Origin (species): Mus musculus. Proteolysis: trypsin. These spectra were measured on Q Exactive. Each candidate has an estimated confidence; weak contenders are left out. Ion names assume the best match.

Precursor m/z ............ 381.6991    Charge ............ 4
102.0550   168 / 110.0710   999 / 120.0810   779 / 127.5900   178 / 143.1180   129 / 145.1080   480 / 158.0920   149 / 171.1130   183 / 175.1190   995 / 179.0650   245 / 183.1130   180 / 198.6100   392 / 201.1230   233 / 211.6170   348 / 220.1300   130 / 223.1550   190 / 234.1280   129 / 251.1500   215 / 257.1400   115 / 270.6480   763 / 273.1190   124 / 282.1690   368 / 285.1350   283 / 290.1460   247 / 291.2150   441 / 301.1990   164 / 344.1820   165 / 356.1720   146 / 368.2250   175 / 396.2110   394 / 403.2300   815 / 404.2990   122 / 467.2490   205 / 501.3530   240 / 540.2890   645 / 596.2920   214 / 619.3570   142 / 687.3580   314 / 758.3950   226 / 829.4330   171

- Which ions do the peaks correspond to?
  175.1190 y1+, 290.1460 y2+, 403.2300 y3+, 540.2890 y4+, 270.6480 y4++, 687.3580 y5+, 344.1820 y5++, 758.3950 y6+, 829.4330 y7+, 282.1690 b1+, 396.2110 b2+, 198.6100 b2++, 467.2490 b3+, 234.1280 b3++, 596.2920 b4+, 158.0920 y1-NH3+, 273.1190 y2-NH3+, 143.1180 int(VA-CO), 171.1130 int(VA), 223.1550 int(HL-CO), 251.1500 int(HL), 257.1400 int(FH-CO), 285.1350 int(FH), 356.1720 int(AFH), 102.0550 imm. E, 110.0710 imm. H, 120.0810 imm. F, 145.1080 whole tag

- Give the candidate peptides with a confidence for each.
  (itraq4)-HNAEVAAFHLDR (very high)

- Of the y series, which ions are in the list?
  y1, y2, y3, y4, y5, y6 and y7.

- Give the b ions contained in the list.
  b1, b2, b3 and b4.

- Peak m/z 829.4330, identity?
  At m/z 829.4330: y7+, corresponding to the last 7 residues (AAFHLDR), charge 1+.